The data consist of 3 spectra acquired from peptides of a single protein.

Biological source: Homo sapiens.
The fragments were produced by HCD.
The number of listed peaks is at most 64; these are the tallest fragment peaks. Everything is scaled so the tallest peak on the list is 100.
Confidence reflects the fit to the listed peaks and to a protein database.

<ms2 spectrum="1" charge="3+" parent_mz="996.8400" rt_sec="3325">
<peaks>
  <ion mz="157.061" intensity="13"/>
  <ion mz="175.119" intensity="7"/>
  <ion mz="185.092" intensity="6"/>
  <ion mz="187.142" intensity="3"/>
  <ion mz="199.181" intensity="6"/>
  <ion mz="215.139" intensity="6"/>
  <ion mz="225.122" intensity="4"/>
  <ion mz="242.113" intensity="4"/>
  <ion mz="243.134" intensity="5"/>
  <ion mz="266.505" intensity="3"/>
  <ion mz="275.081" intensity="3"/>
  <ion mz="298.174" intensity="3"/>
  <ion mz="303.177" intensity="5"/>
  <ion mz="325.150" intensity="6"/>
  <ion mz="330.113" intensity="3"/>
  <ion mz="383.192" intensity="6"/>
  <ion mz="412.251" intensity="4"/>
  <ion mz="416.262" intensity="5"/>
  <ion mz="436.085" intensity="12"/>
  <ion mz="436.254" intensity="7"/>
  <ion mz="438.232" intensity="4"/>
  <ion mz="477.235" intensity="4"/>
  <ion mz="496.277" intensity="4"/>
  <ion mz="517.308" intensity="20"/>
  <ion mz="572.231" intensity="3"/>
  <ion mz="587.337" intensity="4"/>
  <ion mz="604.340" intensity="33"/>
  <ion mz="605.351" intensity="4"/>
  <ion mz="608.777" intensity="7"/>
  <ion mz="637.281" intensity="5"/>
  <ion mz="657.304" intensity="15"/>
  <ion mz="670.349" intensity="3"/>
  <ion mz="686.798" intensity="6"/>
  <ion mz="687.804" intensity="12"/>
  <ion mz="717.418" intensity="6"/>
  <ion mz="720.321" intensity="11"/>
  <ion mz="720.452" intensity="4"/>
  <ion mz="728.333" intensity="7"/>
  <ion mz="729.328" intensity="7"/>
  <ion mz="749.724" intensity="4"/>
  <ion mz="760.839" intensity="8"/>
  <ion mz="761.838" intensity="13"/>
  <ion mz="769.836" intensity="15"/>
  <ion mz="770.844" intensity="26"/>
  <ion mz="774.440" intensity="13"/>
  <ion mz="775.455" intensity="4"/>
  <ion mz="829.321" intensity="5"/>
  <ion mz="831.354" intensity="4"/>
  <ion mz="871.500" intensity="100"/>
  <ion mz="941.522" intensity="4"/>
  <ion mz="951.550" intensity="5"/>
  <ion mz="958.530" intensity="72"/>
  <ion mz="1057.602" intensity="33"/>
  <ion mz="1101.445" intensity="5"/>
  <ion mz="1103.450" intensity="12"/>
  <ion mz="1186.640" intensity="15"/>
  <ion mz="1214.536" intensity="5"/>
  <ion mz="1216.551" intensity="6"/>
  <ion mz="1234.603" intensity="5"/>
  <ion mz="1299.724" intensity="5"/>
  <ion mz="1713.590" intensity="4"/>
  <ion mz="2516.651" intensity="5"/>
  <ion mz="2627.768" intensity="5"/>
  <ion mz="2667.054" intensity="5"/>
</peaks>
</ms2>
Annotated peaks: 175.119 (y1 +R) | 303.177 (y2 +Q) | 416.262 (y3 +L) | 517.308 (y4 +T) | 604.340 (y5 +S) | 717.418 (y6 +L) | 774.440 (y7 +G) | 871.500 (y8 +P) | 436.254 (y8 2+) | 958.530 (y9 +S) | 1057.602 (y10 +V) | 1186.640 (y11 +E) | 1299.724 (y12 +L) | 157.061 (b1 +(+42.01)-N) | 831.354 (b7) | 1103.450 (b10 +GSQ) | 1216.551 (b11 +L) | 185.092 (internal-SP) | 187.142 (internal-TL-CO) | 215.139 (internal-TL) | 225.122 (internal-LE-H2O) | 242.113 (internal-SPG) | 243.134 (internal-LE)
First choice: (+42.01)-NGC(+57.02)LIAC(+57.02)GSQLGTTTLLEVSPGLSTLQR
Match probability: 0.99

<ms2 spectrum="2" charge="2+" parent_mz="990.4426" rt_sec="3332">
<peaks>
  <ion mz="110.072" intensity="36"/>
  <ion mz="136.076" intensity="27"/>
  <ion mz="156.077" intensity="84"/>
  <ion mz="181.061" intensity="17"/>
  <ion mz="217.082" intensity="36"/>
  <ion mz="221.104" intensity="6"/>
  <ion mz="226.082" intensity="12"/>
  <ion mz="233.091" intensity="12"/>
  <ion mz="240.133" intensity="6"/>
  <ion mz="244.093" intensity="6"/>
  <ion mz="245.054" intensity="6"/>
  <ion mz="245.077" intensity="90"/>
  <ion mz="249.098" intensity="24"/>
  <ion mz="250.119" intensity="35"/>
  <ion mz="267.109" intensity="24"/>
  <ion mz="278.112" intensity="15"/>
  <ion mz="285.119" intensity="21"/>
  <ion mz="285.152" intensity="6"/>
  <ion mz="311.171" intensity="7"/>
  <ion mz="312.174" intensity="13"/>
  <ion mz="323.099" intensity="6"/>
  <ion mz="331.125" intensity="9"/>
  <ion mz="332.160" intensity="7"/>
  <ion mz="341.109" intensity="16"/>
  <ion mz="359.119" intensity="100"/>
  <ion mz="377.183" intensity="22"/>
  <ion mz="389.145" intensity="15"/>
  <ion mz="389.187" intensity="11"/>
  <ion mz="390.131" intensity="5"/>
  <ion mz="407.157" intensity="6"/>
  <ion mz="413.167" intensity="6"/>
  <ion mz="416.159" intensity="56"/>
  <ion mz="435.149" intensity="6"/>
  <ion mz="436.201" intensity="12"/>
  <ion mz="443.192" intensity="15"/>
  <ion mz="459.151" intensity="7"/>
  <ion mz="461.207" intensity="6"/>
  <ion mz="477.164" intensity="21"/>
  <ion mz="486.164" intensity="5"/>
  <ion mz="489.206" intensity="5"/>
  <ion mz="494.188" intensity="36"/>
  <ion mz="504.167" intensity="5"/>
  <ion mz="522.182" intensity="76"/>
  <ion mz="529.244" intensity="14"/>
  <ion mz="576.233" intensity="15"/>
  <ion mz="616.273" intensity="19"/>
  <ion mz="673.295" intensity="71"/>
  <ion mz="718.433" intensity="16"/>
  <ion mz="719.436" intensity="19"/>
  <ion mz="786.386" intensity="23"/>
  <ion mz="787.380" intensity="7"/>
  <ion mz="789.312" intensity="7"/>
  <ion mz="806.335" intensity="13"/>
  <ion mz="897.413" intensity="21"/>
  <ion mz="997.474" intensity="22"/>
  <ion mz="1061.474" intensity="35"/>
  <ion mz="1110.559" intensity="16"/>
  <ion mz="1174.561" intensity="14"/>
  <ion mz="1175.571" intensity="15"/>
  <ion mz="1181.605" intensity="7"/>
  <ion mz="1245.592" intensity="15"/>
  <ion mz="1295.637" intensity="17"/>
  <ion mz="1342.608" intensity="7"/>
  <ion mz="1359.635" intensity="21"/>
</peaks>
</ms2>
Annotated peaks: 156.077 (y1 +H) | 285.119 (y2 +E) | 416.159 (y3 +M) | 529.244 (y4 +I) | 616.273 (y5 +S) | 673.295 (y6 +G) | 786.386 (y7 +L) | 1061.474 (y9 +M(+15.99)Q) | 1174.561 (y10 +I) | 1245.592 (y11 +A) | 1359.635 (y12 +N) | 245.077 (b2 +DE) | 359.119 (b3 +N) | 522.182 (b4 +Y) | 806.335 (b7 +VNA) | 267.109 (y2-H2O) | 897.413 (y8-NH3) | 997.474 (y9-CH4SO) | 1110.559 (y10-CH4SO) | 1181.605 (y11-CH4SO) | 1295.637 (y12-CH4SO) | 1342.608 (y12-NH3) | 341.109 (b3-H2O) | 504.167 (b4-H2O) | 789.312 (b7-NH3) | 217.082 (a2) | 331.125 (a3) | 494.188 (a4) | 226.082 (internal-EN-H2O) | 244.093 (internal-EN) | 250.119 (internal-NY-CO) | 278.112 (internal-NY) | 377.183 (internal-NYV) | 389.145 (internal-ENY-H2O) | 389.187 (internal-IM(+15.99)Q) | 407.157 (internal-ENY) | 461.207 (internal-SIME) | 110.072 (H immonium) | 136.076 (Y immonium) | 1175.571 (y10 isotope)
First choice: DENYVNAIM(+15.99)QLGSIMEH
Match probability: 0.99

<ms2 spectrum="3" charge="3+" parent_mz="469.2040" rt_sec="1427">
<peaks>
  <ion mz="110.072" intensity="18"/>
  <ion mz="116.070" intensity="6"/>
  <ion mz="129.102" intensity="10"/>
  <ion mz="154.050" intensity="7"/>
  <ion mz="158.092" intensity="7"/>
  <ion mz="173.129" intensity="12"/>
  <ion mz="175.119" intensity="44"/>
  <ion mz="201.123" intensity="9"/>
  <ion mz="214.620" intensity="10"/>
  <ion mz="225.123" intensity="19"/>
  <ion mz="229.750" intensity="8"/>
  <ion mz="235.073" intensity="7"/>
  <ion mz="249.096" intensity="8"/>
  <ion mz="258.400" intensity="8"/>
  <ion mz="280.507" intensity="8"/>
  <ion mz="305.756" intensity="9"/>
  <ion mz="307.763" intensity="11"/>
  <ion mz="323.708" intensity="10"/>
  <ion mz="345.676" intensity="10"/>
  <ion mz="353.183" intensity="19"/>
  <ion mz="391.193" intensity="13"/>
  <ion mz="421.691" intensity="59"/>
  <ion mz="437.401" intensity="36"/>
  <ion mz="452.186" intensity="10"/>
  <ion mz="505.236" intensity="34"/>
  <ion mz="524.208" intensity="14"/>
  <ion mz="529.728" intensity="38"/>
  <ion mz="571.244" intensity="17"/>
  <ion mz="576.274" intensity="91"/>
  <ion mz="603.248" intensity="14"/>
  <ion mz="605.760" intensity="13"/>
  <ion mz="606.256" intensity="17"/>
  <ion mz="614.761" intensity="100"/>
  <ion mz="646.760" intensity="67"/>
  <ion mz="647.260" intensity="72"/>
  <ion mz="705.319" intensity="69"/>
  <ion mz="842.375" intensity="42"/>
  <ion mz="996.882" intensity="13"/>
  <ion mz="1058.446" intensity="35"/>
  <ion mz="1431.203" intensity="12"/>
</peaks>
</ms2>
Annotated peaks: 175.119 (y1 +R) | 391.193 (y3 +SE) | 505.236 (y4 +N) | 576.274 (y5 +A) | 705.319 (y6 +E) | 842.375 (y7 +H) | 421.691 (y7 2+) | 1058.446 (y9 +SE) | 529.728 (y9 2+) | 603.248 (y10 2+ +M(+15.99)) | 646.760 (y11 2+ +S) | 201.123 (b2 +IS) | 158.092 (y1-NH3) | 571.244 (y10-CH4SO 2+) | 614.761 (y11-CH4SO 2+) | 173.129 (a2) | 235.073 (internal-SM(+15.99)) | 452.186 (internal-HEAN) | 110.072 (H immonium) | 647.260 (y11 2+ isotope)
First choice: ISM(+15.99)SEHEANSER
Match probability: 0.99

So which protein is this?
Dynein axonemal intermediate chain 2 (DNAI2, Q9GZS0).

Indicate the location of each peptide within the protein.
ISMSEHEANSER (55-66), DENYVNAIMQLGSIMEH (103-119), NGCLIACGSQLGTTTLLEVSPGLSTLQR (463-490).

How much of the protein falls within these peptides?
57 of 605 residues, which is 9%.